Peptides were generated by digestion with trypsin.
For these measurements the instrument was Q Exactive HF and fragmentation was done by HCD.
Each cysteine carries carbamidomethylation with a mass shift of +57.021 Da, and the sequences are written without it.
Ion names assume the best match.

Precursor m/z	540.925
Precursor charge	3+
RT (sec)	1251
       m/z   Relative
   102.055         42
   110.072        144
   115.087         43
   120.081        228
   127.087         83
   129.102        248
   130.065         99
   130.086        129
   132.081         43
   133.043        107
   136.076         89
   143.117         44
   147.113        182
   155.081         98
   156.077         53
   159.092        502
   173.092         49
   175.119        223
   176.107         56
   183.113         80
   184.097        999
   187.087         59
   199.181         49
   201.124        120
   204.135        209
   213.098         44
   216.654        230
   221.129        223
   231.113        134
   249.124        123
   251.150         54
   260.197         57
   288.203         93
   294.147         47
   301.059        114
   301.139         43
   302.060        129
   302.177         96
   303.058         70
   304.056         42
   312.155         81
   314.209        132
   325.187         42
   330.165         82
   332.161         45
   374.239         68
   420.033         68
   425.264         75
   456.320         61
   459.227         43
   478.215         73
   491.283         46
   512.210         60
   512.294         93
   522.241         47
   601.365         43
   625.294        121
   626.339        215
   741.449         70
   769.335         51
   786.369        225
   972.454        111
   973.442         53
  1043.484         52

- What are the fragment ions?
  y1 +R 175.119, y2 +L 288.203, y3 +H 425.264, y4 +S 512.294, y5 +N 626.339, y6 +C 786.369, y7 +W 972.454, y8 +A 1043.484, y8^2+ 522.241, b2 +K(succ)T 330.165, y6-NH3 769.335, y7-NH3^2+ 478.215, b2-H2O 312.155, b3-H2O 459.227, a1 201.124, immonium H 110.072, immonium F 120.081, immonium C(cam) 133.043, immonium W 159.092

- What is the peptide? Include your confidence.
  K(succ)TFTAWCNSHLR - 99%

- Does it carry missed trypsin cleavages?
  Count: 0.

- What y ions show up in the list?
  y1, y2, y3, y4, y5, y6, y7 and y8.

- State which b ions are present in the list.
  b2.

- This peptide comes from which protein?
  Alpha-actinin-1 (Actn1, Q7TPR4), residues 35 to 46 (not unique: other genes encoding it, 3).